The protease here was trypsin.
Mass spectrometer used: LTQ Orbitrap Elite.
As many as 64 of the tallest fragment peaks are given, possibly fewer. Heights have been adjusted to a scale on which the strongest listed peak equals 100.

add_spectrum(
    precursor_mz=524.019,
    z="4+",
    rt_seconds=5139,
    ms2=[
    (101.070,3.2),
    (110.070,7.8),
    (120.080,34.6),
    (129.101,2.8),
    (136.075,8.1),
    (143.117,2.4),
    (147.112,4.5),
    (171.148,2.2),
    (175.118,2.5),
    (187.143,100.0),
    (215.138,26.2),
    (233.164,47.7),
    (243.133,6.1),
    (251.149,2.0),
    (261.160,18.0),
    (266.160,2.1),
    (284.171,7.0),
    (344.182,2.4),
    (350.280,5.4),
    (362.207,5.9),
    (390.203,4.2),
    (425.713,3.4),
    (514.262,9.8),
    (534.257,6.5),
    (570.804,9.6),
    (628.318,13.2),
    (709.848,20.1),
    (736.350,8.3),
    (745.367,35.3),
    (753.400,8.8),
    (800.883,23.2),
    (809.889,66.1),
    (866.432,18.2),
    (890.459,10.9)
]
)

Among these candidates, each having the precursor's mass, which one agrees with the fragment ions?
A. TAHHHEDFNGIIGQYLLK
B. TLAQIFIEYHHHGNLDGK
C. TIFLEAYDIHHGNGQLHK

TIFLEAYDIHHGNGQLHK (C).

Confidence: firm
Interpreted peaks: 101.070 = immonium Q | 110.070 = immonium H | 120.080 = immonium F | 129.101 = y1-H2O | 136.075 = immonium Y | 147.112 = y1 | 187.143 = a2 | 215.138 = b2 | 233.164 = internal IF-CO | 243.133 = internal LE | 251.149 = internal IH | 261.160 = internal IF | 266.160 = y2-H2O | 284.171 = y2 | 362.207 = b3 | 390.203 = internal FLE | 514.262 = y9(2+) | 570.804 = y10(2+) | 628.318 = y11(2+) | 709.848 = y12(2+) | 745.367 = y13(2+) | 753.400 = y7 | 800.883 = y14-H2O(2+) | 809.889 = y14(2+) | 866.432 = y15(2+) | 890.459 = y8